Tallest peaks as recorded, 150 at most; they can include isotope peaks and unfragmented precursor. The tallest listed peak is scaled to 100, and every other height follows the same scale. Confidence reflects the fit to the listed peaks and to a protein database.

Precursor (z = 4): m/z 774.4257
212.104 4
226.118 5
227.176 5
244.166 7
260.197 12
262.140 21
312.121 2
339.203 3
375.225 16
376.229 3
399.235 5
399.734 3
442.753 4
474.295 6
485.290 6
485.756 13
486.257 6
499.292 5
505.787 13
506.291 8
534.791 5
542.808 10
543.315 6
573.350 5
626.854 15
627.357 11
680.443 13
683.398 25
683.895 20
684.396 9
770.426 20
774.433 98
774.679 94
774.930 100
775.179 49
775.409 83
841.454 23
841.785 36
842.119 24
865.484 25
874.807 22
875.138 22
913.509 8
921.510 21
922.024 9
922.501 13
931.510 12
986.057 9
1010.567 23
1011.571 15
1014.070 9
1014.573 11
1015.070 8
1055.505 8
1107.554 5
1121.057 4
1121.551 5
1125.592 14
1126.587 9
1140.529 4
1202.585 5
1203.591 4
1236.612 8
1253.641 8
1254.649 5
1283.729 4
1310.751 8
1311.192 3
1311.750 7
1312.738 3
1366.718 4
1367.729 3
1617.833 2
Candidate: RRELLESISPALLSYLQGHTQEVVLDK (firm)
Elemental formula: C137H228N38O43
Calculated monoisotopic mass: 3093.6822 Da
Precursor mass error: -2.8 ppm
Intensity explained: 62%
Bonds covered: 15 of 26
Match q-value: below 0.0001
From protein: Pumilio homolog 3 (Pum3, Q8BKS9)
Position in protein: 478-504
Order taken from the database: R1-E6, P10-A11, L13-Y15, T20-E22, D26-K27
Matched peaks:
- internal-LL, 227.176
- y2, 262.140
- y3, 375.225
- y3 13C, 376.229
- b6++, 399.235
- b6++ 13C, 399.734
- b7++, 442.753
- y4, 474.295
- b8++, 499.292
- y9++, 534.791
- b9++, 542.808
- b9++ 13C, 543.315
- b11++, 626.854
- b11++ 13C, 627.357
- b12++, 683.398
- b12++ 13C, 683.895
- b12++ 13C2, 684.396
- precursor++++, 774.433
- precursor++++ 13C, 774.679
- precursor++++ 13C2, 774.930
- precursor++++ 13C3, 775.179
- b22+++, 841.454
- b22+++ 13C, 841.785
- b22+++ 13C2, 842.119
- y8-H2O, 913.509
- y8, 931.510
- b18++, 1014.070
- b18++ 13C, 1014.573
- b18++ 13C2, 1015.070
- y10, 1125.592
- y10 13C, 1126.587
- y11-NH3, 1236.612
- y11, 1253.641
- y11 13C, 1254.649
- b23++, 1311.192
- y12, 1366.718
- y12 13C, 1367.729

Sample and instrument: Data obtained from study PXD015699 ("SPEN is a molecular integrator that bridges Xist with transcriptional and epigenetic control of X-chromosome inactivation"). This sample is of Mus musculus origin. Conditions of this sample: material: nuclear extract; extract: GFP-trap immunoprecipitate. Digestion protease: trypsin. Instrument: Q Exactive HF-X; fragmentation: HCD.